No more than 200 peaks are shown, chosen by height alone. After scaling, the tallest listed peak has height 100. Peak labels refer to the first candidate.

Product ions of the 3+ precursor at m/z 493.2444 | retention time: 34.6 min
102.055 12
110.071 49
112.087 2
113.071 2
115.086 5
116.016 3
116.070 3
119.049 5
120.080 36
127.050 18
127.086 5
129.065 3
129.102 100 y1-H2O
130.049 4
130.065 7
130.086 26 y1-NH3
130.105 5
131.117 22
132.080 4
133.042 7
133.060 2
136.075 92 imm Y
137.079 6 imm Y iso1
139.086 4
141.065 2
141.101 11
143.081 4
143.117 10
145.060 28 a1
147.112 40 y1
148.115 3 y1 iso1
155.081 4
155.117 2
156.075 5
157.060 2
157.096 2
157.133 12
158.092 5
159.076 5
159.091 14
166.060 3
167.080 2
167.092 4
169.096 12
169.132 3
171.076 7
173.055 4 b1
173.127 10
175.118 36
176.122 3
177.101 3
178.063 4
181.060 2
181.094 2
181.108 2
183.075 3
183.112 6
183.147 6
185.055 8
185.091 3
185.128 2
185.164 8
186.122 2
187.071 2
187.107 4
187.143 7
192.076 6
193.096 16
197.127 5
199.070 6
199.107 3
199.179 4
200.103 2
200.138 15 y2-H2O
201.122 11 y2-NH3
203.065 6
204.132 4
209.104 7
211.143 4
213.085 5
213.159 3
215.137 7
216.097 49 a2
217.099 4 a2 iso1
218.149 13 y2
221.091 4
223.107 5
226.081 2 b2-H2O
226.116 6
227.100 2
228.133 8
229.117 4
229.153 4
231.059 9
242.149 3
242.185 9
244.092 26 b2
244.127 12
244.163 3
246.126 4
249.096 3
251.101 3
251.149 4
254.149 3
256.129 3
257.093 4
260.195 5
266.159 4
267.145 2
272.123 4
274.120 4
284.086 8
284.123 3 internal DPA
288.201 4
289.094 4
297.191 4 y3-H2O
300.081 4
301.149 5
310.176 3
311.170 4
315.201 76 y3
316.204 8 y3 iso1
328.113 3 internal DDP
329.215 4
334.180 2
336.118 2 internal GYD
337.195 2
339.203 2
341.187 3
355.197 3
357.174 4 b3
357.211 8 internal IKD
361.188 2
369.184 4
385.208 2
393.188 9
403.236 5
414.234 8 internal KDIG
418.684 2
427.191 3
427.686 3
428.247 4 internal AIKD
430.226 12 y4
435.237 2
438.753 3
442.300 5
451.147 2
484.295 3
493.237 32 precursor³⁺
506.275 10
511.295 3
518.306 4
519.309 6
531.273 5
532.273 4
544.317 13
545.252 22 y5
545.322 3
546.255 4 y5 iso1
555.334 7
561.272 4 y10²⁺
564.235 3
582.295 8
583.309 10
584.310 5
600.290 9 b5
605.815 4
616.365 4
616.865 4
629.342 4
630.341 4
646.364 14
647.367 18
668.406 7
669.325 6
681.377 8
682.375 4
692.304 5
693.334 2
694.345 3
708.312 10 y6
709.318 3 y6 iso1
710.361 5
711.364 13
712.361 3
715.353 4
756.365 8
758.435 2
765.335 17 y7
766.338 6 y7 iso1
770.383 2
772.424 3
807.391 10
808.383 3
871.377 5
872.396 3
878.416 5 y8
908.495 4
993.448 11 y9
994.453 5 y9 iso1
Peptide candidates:
* [Carbamidomethyl]-DAIKDIGYDDPAK, 0.70
* D[Carbamidomethyl]AIKDIGYDDPAK, 0.05
Same sequence; the site is what is uncertain.
Measured neutral mass: 1476.711 Da

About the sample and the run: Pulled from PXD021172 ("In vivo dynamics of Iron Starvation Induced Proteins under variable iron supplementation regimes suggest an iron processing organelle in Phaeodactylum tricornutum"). Organism(s): Phaeodactylum tricornutum. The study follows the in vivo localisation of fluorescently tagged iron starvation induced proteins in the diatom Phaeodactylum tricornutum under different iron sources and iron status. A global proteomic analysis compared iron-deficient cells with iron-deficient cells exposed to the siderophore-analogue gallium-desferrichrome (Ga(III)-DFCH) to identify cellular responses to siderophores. Experimental condition: material: cells. Digest: trypsin. The spectra were recorded on Q Exactive Plus.